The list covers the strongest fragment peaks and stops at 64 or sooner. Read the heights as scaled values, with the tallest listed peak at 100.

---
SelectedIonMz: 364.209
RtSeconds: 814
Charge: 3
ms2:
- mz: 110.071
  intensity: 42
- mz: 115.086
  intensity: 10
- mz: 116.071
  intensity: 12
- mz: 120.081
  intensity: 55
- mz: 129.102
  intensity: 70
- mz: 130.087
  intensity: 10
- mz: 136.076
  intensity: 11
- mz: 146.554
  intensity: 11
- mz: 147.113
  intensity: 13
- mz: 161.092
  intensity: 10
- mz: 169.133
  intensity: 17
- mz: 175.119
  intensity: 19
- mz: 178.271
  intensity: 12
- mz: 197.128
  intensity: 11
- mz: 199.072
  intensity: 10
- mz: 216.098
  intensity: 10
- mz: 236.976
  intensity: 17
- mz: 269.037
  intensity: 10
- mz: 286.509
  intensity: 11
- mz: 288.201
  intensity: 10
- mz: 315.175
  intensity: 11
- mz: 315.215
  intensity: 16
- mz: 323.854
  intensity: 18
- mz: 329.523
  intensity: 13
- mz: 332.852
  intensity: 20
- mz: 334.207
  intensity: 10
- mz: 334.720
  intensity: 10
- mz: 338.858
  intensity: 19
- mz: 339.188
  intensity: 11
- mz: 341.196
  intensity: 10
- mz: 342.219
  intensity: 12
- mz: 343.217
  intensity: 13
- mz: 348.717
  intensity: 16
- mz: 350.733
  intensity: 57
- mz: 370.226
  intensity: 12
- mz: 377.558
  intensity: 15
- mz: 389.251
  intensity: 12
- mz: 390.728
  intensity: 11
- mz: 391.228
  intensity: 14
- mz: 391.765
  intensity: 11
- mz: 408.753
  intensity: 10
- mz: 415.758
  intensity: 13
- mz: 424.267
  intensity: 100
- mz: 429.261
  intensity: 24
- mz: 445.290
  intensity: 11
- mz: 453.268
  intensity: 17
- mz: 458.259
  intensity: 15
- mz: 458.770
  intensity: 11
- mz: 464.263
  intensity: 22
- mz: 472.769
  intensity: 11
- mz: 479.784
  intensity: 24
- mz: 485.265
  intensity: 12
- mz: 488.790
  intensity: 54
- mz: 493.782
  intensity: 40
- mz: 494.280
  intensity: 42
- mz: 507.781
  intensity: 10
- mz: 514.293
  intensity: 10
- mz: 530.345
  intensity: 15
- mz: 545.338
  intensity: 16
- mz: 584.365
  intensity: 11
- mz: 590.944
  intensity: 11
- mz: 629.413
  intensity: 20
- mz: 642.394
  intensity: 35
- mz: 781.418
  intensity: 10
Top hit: NEFVRKRAA 0.99
Chemical formula: C47H79N17O13
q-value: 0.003
Protein match: Probable ATP-dependent RNA helicase DDX10 (DDX10, Q13206)
Measured neutral mass: 1089.605 Da
Order taken from the database: V4-R5, K6-R7
Annotated peaks:
mz,ion
120.081,immonium F
161.092,y2+
216.098,a2+
342.219,y6-NH3++
350.733,y6++
415.758,y7-NH3++
424.267,y7++
445.290,y4+
479.784,y8-H2O++
488.790,y8++
584.365,y5-NH3+

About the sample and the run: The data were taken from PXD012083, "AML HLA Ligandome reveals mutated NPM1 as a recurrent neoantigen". Species of origin: Homo sapiens. Recorded for this sample: clinical group: acute myeloid leukemia; extract: HLA-bound peptides (immunoprecipitation). Digestion protocol: none (no protease). The experiment used HCD for fragmentation.